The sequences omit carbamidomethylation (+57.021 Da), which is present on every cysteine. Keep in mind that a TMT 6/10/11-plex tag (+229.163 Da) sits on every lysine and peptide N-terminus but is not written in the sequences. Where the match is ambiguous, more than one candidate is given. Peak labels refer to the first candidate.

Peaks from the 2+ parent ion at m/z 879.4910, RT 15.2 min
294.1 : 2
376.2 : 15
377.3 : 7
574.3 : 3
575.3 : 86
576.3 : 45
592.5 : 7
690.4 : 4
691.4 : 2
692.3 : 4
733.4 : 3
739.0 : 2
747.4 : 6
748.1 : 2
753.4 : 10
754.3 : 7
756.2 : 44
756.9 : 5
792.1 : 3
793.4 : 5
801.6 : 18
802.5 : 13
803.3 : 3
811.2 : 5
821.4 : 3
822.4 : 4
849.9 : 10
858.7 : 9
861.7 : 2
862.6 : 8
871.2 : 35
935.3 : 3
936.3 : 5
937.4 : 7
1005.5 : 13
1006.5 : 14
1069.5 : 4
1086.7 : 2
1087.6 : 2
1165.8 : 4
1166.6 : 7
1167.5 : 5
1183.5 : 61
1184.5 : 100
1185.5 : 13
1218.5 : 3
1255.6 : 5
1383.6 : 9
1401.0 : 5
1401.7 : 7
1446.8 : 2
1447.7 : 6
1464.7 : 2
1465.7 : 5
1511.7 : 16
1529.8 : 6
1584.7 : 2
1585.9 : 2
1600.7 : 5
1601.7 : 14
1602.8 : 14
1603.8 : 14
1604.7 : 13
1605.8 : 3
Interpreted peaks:
376.2	y1
575.3	y3
690.4	y4
753.4	b4
803.3	y5-H2O
821.4	y5
871.2	prec-NH3++
937.4	b6
1005.5	y7
1166.6	b8-NH3
1167.5	b8-NH3 iso1
1183.5	b8
1218.5	y9-NH3
Interpretation: HRTEALMDAQK [confident, 99%]
PTMs: only the fixed ones | Molecular formula: C69[13C]8H130N20[15N]2O22S | Mass error: +0.8 ppm | Cleavages seen: 5 of 10 | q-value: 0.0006 | Organism: Homo sapiens | Precursor neutral mass: 1756.967 Da

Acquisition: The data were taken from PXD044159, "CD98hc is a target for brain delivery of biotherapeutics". The biological material was derived from Homo sapiens. Protein cleavage by trypsin. Fragment spectra were generated by CID and measured on Orbitrap Fusion. Fragment masses are of low resolution, good to about 0.5 m/z.